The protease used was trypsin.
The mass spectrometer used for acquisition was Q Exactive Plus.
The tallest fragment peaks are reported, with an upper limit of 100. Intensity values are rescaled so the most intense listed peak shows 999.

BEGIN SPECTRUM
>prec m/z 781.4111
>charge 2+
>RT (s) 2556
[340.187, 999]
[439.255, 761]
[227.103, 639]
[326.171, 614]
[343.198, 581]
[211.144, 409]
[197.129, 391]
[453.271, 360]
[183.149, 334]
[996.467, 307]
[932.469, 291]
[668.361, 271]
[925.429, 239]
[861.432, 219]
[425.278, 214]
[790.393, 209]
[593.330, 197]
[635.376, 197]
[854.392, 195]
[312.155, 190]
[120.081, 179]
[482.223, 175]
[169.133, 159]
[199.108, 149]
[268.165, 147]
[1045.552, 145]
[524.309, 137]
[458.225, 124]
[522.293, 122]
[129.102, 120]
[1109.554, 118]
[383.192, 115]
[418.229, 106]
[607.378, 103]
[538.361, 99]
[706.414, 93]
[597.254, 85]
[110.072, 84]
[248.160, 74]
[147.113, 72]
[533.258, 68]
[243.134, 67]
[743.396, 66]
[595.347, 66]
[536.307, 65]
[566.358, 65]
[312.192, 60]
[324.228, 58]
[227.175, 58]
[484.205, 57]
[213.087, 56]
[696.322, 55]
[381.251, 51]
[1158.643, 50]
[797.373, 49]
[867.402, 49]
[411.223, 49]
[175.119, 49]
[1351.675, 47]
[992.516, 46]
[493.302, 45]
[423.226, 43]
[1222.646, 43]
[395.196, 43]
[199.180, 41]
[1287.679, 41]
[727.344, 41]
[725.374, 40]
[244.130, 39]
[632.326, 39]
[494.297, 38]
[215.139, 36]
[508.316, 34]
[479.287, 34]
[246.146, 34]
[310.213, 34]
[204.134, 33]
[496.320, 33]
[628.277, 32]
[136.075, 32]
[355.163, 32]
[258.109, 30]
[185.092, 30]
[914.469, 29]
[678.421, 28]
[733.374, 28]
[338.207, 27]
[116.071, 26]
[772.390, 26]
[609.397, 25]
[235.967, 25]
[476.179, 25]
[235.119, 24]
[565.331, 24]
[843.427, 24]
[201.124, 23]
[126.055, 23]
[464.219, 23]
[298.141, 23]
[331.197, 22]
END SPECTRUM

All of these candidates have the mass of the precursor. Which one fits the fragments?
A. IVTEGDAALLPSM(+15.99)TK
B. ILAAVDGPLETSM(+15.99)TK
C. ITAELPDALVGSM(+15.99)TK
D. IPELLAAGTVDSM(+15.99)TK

Choice D (IPELLAAGTVDSM(+15.99)TK).

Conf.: secure
Assigned peaks: 129.102 = y(1)-H2O | 147.113 = y(1) | 183.149 = a(2) | 211.144 = b(2) | 248.160 = y(2) | 312.192 = a(3) | 331.197 = y(3)-CH4SO | 340.187 = b(3) | 395.196 = y(3) | 418.229 = y(4)-CH4SO | 425.278 = a(4) | 453.271 = b(4) | 464.219 = y(4)-H2O | 482.223 = y(4) | 524.309 = PELLA internal | 533.258 = y(5)-CH4SO | 538.361 = a(5) | 566.358 = b(5) | 595.347 = PELLAA internal | 597.254 = y(5) | 632.326 = y(6)-CH4SO | 696.322 = y(6) | 733.374 = y(7)-CH4SO | 790.393 = y(8)-CH4SO | 797.373 = y(7) | 854.392 = y(8) | 861.432 = y(9)-CH4SO | 925.429 = y(9) | 932.469 = y(10)-CH4SO | 996.467 = y(10) | 1045.552 = y(11)-CH4SO | 1109.554 = y(11) | 1158.643 = y(12)-CH4SO | 1222.646 = y(12) | 1287.679 = y(13)-CH4SO | 1351.675 = y(13)